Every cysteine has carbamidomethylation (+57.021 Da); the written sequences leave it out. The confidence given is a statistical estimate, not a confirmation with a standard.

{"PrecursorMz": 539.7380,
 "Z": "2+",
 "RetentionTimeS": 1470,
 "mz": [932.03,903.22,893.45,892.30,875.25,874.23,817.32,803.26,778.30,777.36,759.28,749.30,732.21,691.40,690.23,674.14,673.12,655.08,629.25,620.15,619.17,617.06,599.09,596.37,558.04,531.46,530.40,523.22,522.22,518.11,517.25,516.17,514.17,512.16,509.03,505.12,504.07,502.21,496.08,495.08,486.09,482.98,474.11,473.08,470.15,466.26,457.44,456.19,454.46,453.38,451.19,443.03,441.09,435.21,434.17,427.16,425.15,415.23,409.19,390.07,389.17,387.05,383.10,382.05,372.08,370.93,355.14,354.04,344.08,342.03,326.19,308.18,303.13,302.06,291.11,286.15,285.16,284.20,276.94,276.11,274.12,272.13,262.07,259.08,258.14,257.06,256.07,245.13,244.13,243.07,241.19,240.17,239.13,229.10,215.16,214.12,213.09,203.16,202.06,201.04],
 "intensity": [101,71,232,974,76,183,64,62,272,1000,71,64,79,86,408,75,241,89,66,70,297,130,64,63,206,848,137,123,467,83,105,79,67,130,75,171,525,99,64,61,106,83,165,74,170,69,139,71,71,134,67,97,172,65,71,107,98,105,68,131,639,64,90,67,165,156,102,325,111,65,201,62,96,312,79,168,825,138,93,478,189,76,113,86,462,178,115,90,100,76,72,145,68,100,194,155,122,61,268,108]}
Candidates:
- WDSADDIEK - 0.99
Formula: C46H67N11O19
Calculated monoisotopic mass: 1077.4615 Da
Precursor mass error: -0.0 ppm
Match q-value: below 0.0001
Protein's organism: Bacillus subtilis
Precursor neutral mass: 1077.461 Da
Identified fragments: y2 = 276.11, y4 = 504.07, y5 = 619.17, y6 = 690.23, y7 = 777.36, y8 = 892.30, b2 = 302.06, b7 = 803.26, y7-18 = 759.28, a2 = 274.12, y3 or b3 = 389.17, y4 isotope = 505.12, y5 isotope = 620.15, y6 isotope = 691.40, y7 isotope = 778.30, y8 isotope = 893.45

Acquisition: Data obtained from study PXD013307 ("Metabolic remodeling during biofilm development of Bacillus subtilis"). The sample was prepared from Bacillus subtilis subsp. subtilis NCIB 3610 = ATCC 6051 = DSM 10. The protease here was trypsin. Fragmentation was done with HCD. Low-resolution MS/MS; allow 0.5 m/z on fragment masses.